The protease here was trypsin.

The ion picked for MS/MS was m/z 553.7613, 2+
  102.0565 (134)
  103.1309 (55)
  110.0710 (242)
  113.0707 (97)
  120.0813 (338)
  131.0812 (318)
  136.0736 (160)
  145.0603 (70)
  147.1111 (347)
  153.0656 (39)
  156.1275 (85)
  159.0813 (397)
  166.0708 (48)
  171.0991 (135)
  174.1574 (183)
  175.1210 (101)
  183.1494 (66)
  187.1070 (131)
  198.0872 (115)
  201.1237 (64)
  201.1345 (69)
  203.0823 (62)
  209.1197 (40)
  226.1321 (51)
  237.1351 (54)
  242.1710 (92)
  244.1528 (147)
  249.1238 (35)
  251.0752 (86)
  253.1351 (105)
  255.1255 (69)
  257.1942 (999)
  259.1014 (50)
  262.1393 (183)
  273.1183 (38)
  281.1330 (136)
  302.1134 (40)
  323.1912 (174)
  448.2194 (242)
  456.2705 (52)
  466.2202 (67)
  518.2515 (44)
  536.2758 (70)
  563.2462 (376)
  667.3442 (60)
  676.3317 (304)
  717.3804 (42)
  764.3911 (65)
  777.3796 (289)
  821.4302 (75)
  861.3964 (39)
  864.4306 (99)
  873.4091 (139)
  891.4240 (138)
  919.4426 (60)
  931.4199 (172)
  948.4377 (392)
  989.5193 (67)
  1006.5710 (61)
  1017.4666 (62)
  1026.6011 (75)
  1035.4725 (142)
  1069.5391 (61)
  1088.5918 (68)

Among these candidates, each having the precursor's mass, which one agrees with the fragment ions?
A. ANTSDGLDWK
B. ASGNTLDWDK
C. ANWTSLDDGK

Option B: ASGNTLDWDK. How many b and y ions match? 3 for A, 9 for B and 2 for C.

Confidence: 99%
Peak annotations: 131.0812 is a2 | 147.1111 is y1 | 198.0872 is b3-18 | 259.1014 is SGN internal | 262.1393 is y2 | 273.1183 is GNT internal | 448.2194 is y3 | 563.2462 is y4 | 676.3317 is y5 | 777.3796 is y6 | 873.4091 is y7-18 | 891.4240 is y7 | 931.4199 is y8-17 | 948.4377 is y8 | 1017.4666 is y9-18 | 1035.4725 is y9